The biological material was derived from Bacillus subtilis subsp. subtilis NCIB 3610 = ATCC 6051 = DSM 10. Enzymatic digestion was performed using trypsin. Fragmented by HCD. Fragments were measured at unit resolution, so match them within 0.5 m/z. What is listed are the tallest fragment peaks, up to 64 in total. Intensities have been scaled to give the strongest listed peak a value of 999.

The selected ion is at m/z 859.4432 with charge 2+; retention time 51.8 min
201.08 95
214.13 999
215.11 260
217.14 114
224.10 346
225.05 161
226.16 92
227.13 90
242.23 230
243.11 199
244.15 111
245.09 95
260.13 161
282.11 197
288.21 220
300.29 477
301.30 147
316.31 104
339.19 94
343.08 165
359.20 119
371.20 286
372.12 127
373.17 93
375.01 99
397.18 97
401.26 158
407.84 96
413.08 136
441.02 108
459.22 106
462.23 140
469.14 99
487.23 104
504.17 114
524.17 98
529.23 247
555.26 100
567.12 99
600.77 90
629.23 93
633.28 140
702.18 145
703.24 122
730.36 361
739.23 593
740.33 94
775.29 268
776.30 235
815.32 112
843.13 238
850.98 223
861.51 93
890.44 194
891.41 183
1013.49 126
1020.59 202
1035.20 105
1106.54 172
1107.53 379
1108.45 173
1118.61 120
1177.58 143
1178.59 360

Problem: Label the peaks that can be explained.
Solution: 214.13 a2, 224.10 b2-H2O, 242.23 b2, 288.21 y2, 339.19 b3, 401.26 y3, 524.17 b5-NH3, 529.23 y4, 739.23 y13^2+, 775.29 y6, 890.44 y7, 1106.54 y9, 1177.58 y10

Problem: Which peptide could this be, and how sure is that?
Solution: QLPSDASEDFVQILR, 0.99

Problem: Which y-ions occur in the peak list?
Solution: y2, y3, y4, y6, y7, y9, y10 and y13.

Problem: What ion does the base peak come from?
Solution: For m/z 214.13, the assignment is a2: the first 2 residues (QL), charge 1+, minus CO.

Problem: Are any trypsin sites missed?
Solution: Count: 0.

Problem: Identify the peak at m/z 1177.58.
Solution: Ion y10 is the peak at m/z 1177.58: the last 10 residues (ASEDFVQILR), charge 1+.